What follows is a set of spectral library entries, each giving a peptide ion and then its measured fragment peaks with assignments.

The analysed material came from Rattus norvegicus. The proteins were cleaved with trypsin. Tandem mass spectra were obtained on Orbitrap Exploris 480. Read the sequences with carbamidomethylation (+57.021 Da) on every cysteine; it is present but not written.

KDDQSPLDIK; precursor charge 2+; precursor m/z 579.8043
120.081 2
129.102 100 y1-H2O+
136.076 5
147.113 79 y1+
150.117 3
157.097 4
157.134 71
169.134 14
171.112 4
175.119 25
181.108 5
183.149 3
184.108 5
185.092 5
185.128 46
185.138 4
186.088 5
195.088 7
197.128 7
199.108 5
201.124 9
204.135 11
212.103 3
225.099 3
226.321 40
226.336 26
228.133 4
243.918 3
244.129 10 b2+
256.548 2
260.197 85 y2+
263.823 3
288.781 3
296.124 3
299.171 10
311.135 3
311.171 4
322.188 3
326.171 32 internal PLD
336.154 6 b6++
341.194 15
359.125 2
359.155 12 b3+
375.224 10 y3+
412.230 6
413.203 11 internal SPLD
421.704 3
430.710 20
440.695 4
442.193 6
446.152 7 internal DDQS
470.186 4 b4-NH3+
470.706 3
478.226 5
487.213 4 b4+
498.292 3
515.294 12
523.254 4
525.316 5
535.246 23
551.305 7
561.286 3
563.286 5
571.289 11 precursor-NH3++
574.245 21 b5+
585.360 27 y5+
607.300 4
654.814 3
656.286 3
662.377 6
663.822 5
664.289 35
672.392 15 y6+
720.843 8
721.344 9
734.872 5
762.876 4
763.357 16
768.874 5
771.314 4
777.384 8
783.427 7 y7-NH3+
784.384 10 b7+
800.452 5 y7+
825.438 6
860.410 63
884.399 4
899.410 75 b8+
904.451 3
915.479 18 y8+
974.447 15
985.426 3
988.501 11
998.630 3
1001.458 3
1029.454 5
1030.503 37 y9+
1045.491 11
1056.460 11
1125.559 3
Reliability: firm, 99%

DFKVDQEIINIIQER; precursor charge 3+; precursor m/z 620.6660
120.081 16 immonium F
129.102 58
130.050 44
130.086 31
133.043 27
136.076 5
147.113 24
157.134 7
158.045 59
175.119 23 y1+
178.053 5
183.149 11
185.128 7
199.181 9
200.139 13
201.124 16
203.067 13
210.025 6
211.144 7
226.321 60
226.336 40
228.134 20
231.061 30
235.108 16 a2+
256.166 13
258.108 5
273.072 23
296.198 5
304.162 9 y2+
307.143 26
324.083 6
341.219 8 internal IIN
342.093 5
360.684 6
371.193 8 internal QEI
373.135 6 internal DQE
388.098 19
431.699 6 b7++
432.221 29 y3+
455.179 5
472.205 5 internal VDQE
475.710 6
486.220 7 internal DQEI
490.267 12 b4+
496.719 6
501.183 8
518.238 5
545.304 82 y4+
568.242 9
569.765 5
572.220 7
581.223 7
600.300 14
605.294 14 b5+
614.583 7
625.773 7
658.389 31 y5+
713.383 7
733.351 9 b6+
753.301 9
763.315 13
772.431 100 y6+
783.399 13
786.340 5
862.394 56 b7+
865.361 10
885.516 53 y7+
896.485 7
906.277 5
947.481 5 a8+
964.429 15
975.477 28 b8+
998.602 6 y8+
1005.344 5
1005.347 7
1107.452 25
1160.439 8
1185.473 6
1217.486 11
1221.496 9
1231.475 24
1240.167 20
1265.530 6
1268.562 9
1270.535 8
1277.506 12
1288.532 21
1337.560 5
1343.555 16
1347.549 7
1359.570 63
1365.547 12
1422.569 45
1459.581 11
1472.659 19
1553.619 7
1587.685 12
1622.636 5
1667.800 5
1702.718 21
Reliability: firm, 99%

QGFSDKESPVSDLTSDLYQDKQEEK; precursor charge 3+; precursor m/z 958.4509
120.081 35 immonium F
129.102 64 y1-H2O+
136.076 27 immonium Y
138.055 8
147.113 38 y1+
157.097 7 internal SP-CO
169.133 18
171.113 8
175.119 17
178.054 14
185.092 11 internal SP
185.165 10
186.087 17 b2+
187.071 8
187.145 8 internal LT-CO
201.124 9
204.087 11
210.025 17
213.160 7
215.139 15 internal LT
226.119 14
226.323 100
226.338 25
244.129 7 internal DK
258.145 23 y2-H2O+
270.145 8
276.155 21 y2+
284.161 9 internal SPV
286.140 12
304.115 10 internal TSD
316.151 9 internal SDL
333.155 28 b3+
399.188 36 internal PVSD
405.199 13 y3+
417.198 11 internal SDLT
429.245 36
468.209 8
480.211 11 b9-NH3++
487.261 8
517.205 13 b5-H2O+
533.257 22 y4+
638.294 7
643.382 8
661.351 44 y5+
676.302 9
707.362 7
742.349 17 y12++
756.331 7
775.326 16 b7-NH3+
776.383 36 y6+
792.350 8 b7+
823.384 9
862.358 43 b8-NH3+
879.393 15 b8+
891.423 9
904.436 48 y7+
930.454 28
952.443 25 precursor-H2O+++
952.777 52 precursor-NH3+++
962.543 7
989.473 7 y17-NH3++
1032.483 8 y18-H2O++
1058.488 18 b10-NH3+
1067.501 85 y8+
1075.503 13 b10+
1127.625 13
1145.520 8 b11-NH3+
1159.562 11
1180.585 43 y9+
1209.543 8
1232.577 8
1259.553 51 b12-H2O+
1260.537 32 b12-NH3+
1277.564 27 b12+
1277.575 13
1295.613 29 y10+
1345.629 9
1347.608 12
1372.632 10 b13-H2O+
1373.626 13 b13-NH3+
1382.642 55 y11+
1430.714 9
1466.684 8
1473.687 12 b14-H2O+
1483.686 48 y12+
1596.769 10 y13+
1596.783 10
1644.770 10
1675.748 16 b16-H2O+
1676.711 8 b16-NH3+
1699.813 7
1711.796 9 y14+
1798.829 20 y15+
1897.949 7
1917.234 17
1994.961 22 y17+
2081.975 14 y18+
2211.026 9 y19+
2339.128 10 y20+
2582.133 7
Reliability: firm, 99%

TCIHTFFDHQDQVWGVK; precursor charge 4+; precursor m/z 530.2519
120.081 100 immonium F
129.102 89 y1-H2O+
130.065 23
133.043 9 immonium C(cam)
136.076 65
145.097 9
146.060 9
147.113 62 y1+
153.066 6
155.081 7
157.134 16
159.077 9
159.092 43 immonium W
159.113 11
166.061 10
169.133 17
171.113 6
173.092 7
173.129 26
174.055 16
175.119 31
183.149 11
185.092 6
185.128 12
187.108 5
187.144 7
197.092 7
197.129 11
199.181 6
201.087 6
201.123 13
202.082 9
215.139 8
217.082 7
218.150 13
219.149 18
221.129 11
223.156 7
226.328 38
227.049 7
229.118 7
239.114 10
240.135 5
244.093 6
244.108 11
246.127 27
246.182 11 y2+
251.151 19
262.085 16 b2+
274.122 5
284.161 6
290.150 9
303.202 28 y3+
375.236 9
411.180 7 internal CIH
415.236 5
437.218 7
446.225 10
484.238 6
489.282 34 y4+
512.230 7 b4+
528.276 5
538.297 13
541.346 13
558.336 11
576.273 12
588.349 7 y5+
626.362 9
627.249 10
645.264 6
648.280 6
667.343 18
688.844 6
716.408 10 y6+
730.416 7
741.394 19
780.425 7
808.328 7
831.440 14 y7+
854.474 9
874.494 9
891.443 21
921.399 7
943.554 10
959.494 12 y8+
968.519 6
1055.546 18
1058.529 6
1058.620 10
1059.565 34
1096.550 8 y9+
1158.642 11
1261.655 11
1279.694 6
1317.725 12
1402.590 12 b11+
1479.699 7
1505.713 6 y12+
1606.763 11 y13+
1743.827 6 y14+
Reliability: firm, 99%